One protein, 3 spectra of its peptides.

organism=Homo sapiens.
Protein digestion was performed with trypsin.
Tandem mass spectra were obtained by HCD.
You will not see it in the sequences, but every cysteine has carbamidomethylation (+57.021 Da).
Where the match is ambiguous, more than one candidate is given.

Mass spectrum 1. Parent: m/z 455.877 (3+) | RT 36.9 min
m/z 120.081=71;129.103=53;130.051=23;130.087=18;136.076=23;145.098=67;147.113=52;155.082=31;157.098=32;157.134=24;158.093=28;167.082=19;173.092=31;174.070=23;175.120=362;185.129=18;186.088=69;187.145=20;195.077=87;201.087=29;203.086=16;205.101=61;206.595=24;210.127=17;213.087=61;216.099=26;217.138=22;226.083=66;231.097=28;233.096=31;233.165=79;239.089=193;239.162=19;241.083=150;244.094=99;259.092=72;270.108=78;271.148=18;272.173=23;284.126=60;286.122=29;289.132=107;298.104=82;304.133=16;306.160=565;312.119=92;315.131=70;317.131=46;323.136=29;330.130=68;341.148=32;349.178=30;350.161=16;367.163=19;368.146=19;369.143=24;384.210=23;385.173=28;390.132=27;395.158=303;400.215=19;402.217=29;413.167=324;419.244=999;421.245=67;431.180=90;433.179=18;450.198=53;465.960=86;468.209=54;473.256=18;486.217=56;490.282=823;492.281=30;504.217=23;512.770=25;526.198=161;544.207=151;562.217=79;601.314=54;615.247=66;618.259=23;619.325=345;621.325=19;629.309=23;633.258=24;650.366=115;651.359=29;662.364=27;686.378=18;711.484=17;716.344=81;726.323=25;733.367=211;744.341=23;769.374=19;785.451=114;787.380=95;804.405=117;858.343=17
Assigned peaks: internal AT-CO = 145.10; internal AT-H2O = 155.08; internal AL-CO = 157.13; y1-NH3 = 158.09; internal AT = 173.09; y1 = 175.12; internal AL = 185.13; internal AN = 186.09; internal EA = 201.09; internal MA = 203.09; internal TM-CO = 205.10; y3++ = 210.13; internal NE-CO = 216.10; internal NE-H2O = 226.08; a2 = 231.10; internal TM = 233.10; b2-H2O = 241.08; internal NE = 244.09; b2 = 259.09; internal ATM-H2O = 286.12; y2-NH3 = 289.13; internal ATM = 304.13; y2 = 306.16; b3-H2O = 312.12; internal ANE = 315.13; internal MAN = 317.13; b3 = 330.13; y3-NH3 = 402.22; b4-H2O = 413.17; y3 = 419.24; b4 = 431.18; internal EATM = 433.18; prec-NH3+++ = 450.20; y4-NH3 = 473.26; y4 = 490.28; b5-H2O = 544.21; b5 = 562.22; y5-H2O = 601.31; b6-H2O = 615.25; y5 = 619.33; b6 = 633.26; y6-NH3 = 716.34; y6 = 733.37; y7-NH3 = 787.38; y7 = 804.41
Ranked matches: {"EEATMANEALMR": 0.99}

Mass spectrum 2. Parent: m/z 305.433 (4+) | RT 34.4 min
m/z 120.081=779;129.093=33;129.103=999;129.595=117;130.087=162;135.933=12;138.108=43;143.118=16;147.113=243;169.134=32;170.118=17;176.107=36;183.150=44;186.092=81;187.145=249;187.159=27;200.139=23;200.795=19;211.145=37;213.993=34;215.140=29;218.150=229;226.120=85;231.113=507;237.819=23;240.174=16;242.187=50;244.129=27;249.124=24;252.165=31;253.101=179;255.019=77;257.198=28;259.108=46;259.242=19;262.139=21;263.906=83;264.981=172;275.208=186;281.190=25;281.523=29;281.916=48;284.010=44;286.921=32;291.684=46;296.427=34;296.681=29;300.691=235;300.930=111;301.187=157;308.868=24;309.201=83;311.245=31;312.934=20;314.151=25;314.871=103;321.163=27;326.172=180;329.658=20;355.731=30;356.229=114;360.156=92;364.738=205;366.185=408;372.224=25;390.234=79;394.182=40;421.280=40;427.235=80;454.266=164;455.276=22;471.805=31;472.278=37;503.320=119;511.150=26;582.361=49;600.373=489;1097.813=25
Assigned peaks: F immonium = 120.08; y1-H2O = 129.10; y2-NH3++ = 129.60; y1-NH3 = 130.09; y2++ = 138.11; y1 = 147.11; internal TI-CO = 187.15; y5+++ = 200.80; y7++++ = 211.15; internal TI = 215.14; internal IK = 242.19; internal DK = 244.13; a2 = 249.12; y4++ = 252.17; y2-H2O = 257.20; b2-H2O = 259.11; y2 = 275.21; y7+++ = 281.19; y5-H2O++ = 291.68; y5++ = 300.69; prec-H2O++++ = 300.93; y8+++ = 314.87; internal PLD = 326.17; y6-H2O++ = 355.73; y6-NH3++ = 356.23; b3-H2O = 360.16; y6++ = 364.74; y3-H2O = 372.22; y3 = 390.23; y7++ = 421.28; internal KPLD = 454.27; y8++ = 471.81; y4 = 503.32; y5-H2O = 582.36; y5 = 600.37
Ranked matches: {"EFTIKPLDKK": 0.99}

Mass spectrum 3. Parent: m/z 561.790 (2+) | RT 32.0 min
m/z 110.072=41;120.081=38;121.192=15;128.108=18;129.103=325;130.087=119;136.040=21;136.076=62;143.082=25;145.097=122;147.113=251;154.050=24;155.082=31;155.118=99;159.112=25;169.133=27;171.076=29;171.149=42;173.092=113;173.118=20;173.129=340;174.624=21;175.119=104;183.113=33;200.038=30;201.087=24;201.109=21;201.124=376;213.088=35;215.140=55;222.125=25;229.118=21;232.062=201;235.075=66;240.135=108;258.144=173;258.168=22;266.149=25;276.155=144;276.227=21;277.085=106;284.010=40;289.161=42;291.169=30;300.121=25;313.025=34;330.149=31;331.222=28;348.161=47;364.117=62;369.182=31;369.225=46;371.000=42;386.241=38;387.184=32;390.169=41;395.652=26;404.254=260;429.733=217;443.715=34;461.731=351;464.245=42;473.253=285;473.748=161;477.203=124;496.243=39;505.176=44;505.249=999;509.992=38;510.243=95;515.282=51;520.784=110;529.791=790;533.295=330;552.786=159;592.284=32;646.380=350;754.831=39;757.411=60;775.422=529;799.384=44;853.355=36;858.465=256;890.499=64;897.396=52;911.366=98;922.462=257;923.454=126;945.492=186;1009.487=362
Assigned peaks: y1-H2O = 129.10; y1-NH3 = 130.09; y1 = 147.11; a2 = 173.13; b2-H2O = 183.11; b2 = 201.12; internal SM(+15.99) = 235.08; y2-H2O = 258.14; y2 = 276.16; internal M(+15.99)E = 277.09; b3-H2O = 330.15; b3 = 348.16; internal SM(+15.99)E = 364.12; y3-H2O = 386.24; internal M(+15.99)EI = 390.17; y3 = 404.25; y7-CH4SO++ = 429.73; y7++ = 461.73; y8-CH4SO++ = 473.25; b4 = 477.20; y8-H2O++ = 496.24; y8++ = 505.25; y4-H2O = 515.28; prec-CH4SO++ = 529.79; y4 = 533.30; prec-H2O++ = 552.79; y5 = 646.38; y6-H2O = 757.41; y6 = 775.42; y7-CH4SO = 858.47; y7 = 922.46; y8-CH4SO = 945.49; y8 = 1009.49
Ranked matches: {"LSM(+15.99)EIEKEK": 0.99}

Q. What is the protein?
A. Merlin (NF2, P35240).

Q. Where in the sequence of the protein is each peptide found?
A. EFTIKPLDKK (270-279), EEATMANEALMR (365-376), LSMEIEKEK (517-525).

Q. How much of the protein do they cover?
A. Residue count: 31 covered of 595 total (5%).